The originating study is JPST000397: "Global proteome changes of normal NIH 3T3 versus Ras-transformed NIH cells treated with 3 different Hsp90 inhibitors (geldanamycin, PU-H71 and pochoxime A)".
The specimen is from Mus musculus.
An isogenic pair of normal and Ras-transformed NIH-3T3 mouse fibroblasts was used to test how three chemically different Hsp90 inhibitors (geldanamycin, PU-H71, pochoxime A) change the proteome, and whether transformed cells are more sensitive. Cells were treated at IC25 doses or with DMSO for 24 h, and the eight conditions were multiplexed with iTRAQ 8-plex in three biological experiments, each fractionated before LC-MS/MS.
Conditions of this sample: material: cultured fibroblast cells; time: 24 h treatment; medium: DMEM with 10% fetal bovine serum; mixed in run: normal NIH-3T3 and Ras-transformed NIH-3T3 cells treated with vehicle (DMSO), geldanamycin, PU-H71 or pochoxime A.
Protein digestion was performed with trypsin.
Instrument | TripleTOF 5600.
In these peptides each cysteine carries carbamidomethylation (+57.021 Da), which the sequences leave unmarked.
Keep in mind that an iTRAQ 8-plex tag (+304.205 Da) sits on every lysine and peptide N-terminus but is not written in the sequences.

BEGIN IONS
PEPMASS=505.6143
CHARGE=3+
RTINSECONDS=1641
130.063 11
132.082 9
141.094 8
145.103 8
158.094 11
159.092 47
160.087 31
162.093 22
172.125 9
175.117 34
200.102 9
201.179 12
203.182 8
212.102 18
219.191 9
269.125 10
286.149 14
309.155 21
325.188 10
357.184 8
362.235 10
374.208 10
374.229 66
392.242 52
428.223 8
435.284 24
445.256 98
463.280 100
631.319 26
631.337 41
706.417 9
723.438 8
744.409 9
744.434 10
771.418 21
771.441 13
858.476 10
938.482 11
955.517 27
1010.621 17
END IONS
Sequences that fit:
* SAPPNLWAAQR - 99%
Modifications: only the fixed ones | Theoretical neutral mass: 1513.8308 Da | Precursor error: -6.4 ppm | Share of listed intensity explained: 64% | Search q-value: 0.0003 | Protein's organism: Mus musculus | Stretches of unproven order: P4-N5, A9-Q10
Assignments: {"158.094": "y1-17", "159.092": "immonium W", "175.117": "y1", "200.102": "internal AQ", "212.102": "internal PN", "286.149": "y2-17", "309.155": "internal PPN", "325.188": "internal PNL", "357.184": "y3-17", "374.208": "y3", "392.242": "b1", "428.223": "y4-17", "435.284": "a2", "445.256": "y4", "463.280": "b2", "631.337": "y5", "744.409": "y6", "771.441": "b5", "938.482": "y8-17", "955.517": "y8"}